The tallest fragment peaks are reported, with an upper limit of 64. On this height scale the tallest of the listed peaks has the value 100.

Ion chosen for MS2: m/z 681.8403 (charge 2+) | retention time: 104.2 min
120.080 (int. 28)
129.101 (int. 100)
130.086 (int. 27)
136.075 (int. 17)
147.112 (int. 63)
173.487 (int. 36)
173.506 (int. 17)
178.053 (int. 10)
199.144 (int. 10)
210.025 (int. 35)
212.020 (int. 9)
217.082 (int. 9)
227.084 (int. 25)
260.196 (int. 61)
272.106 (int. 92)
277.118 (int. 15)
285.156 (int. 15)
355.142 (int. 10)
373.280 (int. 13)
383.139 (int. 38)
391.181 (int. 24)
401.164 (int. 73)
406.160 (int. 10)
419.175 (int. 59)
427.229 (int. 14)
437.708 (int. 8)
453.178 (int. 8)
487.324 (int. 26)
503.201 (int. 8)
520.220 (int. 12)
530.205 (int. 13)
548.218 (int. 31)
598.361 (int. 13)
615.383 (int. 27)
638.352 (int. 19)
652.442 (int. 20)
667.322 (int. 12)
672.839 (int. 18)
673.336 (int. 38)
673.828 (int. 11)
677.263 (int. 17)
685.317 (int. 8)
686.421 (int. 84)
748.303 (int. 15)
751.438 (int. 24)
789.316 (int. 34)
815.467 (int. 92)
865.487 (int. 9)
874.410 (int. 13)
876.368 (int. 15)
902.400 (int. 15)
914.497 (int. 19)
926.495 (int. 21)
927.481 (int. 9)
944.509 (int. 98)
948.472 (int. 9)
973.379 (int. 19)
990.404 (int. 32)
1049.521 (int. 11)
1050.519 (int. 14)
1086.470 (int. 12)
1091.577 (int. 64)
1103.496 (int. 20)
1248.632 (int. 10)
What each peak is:
immonium F 120.080
y1-H2O 129.101
y1-NH3 130.086
y1 147.112
y2 260.196
b2 272.106
internal FE 277.118
y3 373.280
a3 391.181
b3-H2O 401.164
internal FEE 406.160
b3 419.175
internal AQNI 427.229
y4 487.324
a4 520.220
b4-H2O 530.205
b4 548.218
y5-NH3 598.361
y5 615.383
parent-H2O++ 672.839
parent-NH3++ 673.336
b5 677.263
y6 686.421
b6 748.303
y7 815.467
b7 876.368
y8-H2O 926.495
y8-NH3 927.481
y8 944.509
b8-NH3 973.379
b8 990.404
b9-NH3 1086.470
y9 1091.577
b9 1103.496
Candidates, best first:
1. C[+39.9949]KFEEAQNILK	75%

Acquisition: The sample under study is from Mus musculus. Proteolysis: trypsin. Acquired on Orbitrap Fusion Lumos with HCD.